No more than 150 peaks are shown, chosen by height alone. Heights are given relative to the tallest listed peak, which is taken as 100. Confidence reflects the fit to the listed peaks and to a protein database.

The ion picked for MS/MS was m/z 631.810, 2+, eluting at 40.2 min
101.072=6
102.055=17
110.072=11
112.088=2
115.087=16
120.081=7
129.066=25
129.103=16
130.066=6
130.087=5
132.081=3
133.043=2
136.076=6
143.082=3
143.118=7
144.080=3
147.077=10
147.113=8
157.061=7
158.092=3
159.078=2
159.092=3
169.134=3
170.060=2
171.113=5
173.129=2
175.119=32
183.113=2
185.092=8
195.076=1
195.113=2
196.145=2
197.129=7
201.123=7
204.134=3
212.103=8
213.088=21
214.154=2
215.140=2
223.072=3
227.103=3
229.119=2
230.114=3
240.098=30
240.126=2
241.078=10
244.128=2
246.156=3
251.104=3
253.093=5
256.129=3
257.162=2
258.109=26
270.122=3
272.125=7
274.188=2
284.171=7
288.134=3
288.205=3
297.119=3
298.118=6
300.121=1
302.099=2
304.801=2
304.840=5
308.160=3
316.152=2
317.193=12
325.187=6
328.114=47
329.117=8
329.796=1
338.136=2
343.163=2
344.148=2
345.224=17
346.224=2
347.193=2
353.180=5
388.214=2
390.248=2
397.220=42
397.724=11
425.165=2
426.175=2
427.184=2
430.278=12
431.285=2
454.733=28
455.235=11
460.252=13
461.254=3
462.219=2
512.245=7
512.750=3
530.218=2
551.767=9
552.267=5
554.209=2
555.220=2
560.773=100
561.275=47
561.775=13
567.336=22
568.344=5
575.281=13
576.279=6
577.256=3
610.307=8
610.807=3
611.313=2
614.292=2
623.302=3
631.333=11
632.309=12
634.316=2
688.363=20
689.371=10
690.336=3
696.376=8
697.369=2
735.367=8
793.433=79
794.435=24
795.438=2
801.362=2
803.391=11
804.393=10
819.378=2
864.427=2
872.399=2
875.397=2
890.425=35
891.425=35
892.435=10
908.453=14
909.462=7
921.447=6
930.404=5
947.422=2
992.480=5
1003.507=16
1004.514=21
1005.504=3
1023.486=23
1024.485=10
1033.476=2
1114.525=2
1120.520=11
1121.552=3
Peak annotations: 102.055 = imm E, 110.072 = imm H, 112.088 = imm R-NH3, 115.087 = a1, 143.082 = b1, 158.092 = y1-NH3, 175.119 = y1, 185.092 = PD-CO internal, 213.088 = PD internal, 227.103 = PE internal, 246.156 = y2, 284.171 = y5²⁺, 317.193 = y3, 328.114 = PDD internal, 329.117 = PDD internal 13C, 388.214 = y7-H2O²⁺, 397.220 = y7²⁺, 397.724 = y7²⁺ 13C, 425.165 = PDDP internal, 430.278 = y4, 431.285 = y4 13C, 454.733 = y8²⁺, 455.235 = y8²⁺ 13C, 512.245 = y9²⁺, 512.750 = y9²⁺ 13C, 551.767 = y10-H2O²⁺, 552.267 = y10-H2O²⁺ 13C, 554.209 = PDDPE internal, 560.773 = y10²⁺, 561.275 = y10²⁺ 13C, 561.775 = y10²⁺ 13C2, 567.336 = y5, 568.344 = y5 13C, 623.302 = precursor-NH3²⁺, 696.376 = y6, 793.433 = y7, 794.435 = y7 13C, 795.438 = y7 13C2, 908.453 = y8, 909.462 = y8 13C, 1023.486 = y9, 1024.485 = y9 13C
Match: [Carbamyl]-VPDDPEHLAAR (confident, 99%)
Modified residues: carbamylation on the N-terminus
Theoretical neutral mass: 1261.6051 Da
Matched intensity: 51%
Backbone bonds with an ion: 10 of 10
Source protein: Lambda-crystallin homolog (CRYL1, Q9Y2S2)
Precursor neutral mass: 1261.605 Da
Residues whose order the peaks leave open: none

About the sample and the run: The sample analysed here came from Homo sapiens. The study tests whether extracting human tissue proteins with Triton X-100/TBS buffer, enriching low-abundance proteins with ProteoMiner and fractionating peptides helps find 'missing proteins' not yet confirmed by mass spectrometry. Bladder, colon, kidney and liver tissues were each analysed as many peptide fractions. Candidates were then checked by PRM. Recorded for this sample: material: liver tissue; method: LC-MS/MS, Q Exactive HF. The digestion used trypsin. The data were collected using HCD fragmentation.